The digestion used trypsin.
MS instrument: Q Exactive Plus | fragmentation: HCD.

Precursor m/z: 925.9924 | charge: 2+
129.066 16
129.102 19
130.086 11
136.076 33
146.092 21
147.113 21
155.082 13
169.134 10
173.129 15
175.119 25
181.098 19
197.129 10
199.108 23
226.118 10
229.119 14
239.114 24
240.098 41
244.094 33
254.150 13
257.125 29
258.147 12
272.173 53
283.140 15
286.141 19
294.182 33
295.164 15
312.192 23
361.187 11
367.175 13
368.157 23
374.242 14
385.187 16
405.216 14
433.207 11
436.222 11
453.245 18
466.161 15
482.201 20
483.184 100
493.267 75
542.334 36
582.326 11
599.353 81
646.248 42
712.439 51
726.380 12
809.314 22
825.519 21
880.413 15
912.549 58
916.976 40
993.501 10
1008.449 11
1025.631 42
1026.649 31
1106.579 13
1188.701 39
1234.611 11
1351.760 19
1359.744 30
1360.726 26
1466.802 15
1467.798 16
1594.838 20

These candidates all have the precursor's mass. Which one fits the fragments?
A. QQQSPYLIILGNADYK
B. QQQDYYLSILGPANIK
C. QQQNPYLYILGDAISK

(B)
How many b and y ions does each candidate match? 5 for A, 14 for B and 5 for C.

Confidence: 0.99
Interpreted peaks:
m/z 147.11: y1
m/z 374.24: y3
m/z 542.33: y5
m/z 599.35: y6
m/z 712.44: y7
m/z 825.52: y8
m/z 912.55: y9
m/z 1025.63: y10
m/z 1188.70: y11
m/z 1351.76: y12
m/z 1466.80: y13
m/z 1594.84: y14
m/z 257.13: b2
m/z 385.19: b3
m/z 129.10: y1-H2O
m/z 130.09: y1-NH3
m/z 582.33: y6-NH3
m/z 239.11: b2-H2O
m/z 240.10: b2-NH3
m/z 367.18: b3-H2O
m/z 368.16: b3-NH3
m/z 482.20: b4-H2O
m/z 483.18: b4-NH3
m/z 646.25: b5-NH3
m/z 809.31: b6-NH3
m/z 1008.45: b8-H2O
m/z 1234.61: b10-H2O
m/z 916.98: prec-H2O++
m/z 155.08: internal GP
m/z 226.12: internal GPA
m/z 244.09: internal QD
m/z 283.14: internal PAN
m/z 136.08: immonium Y
m/z 1467.80: y13 13C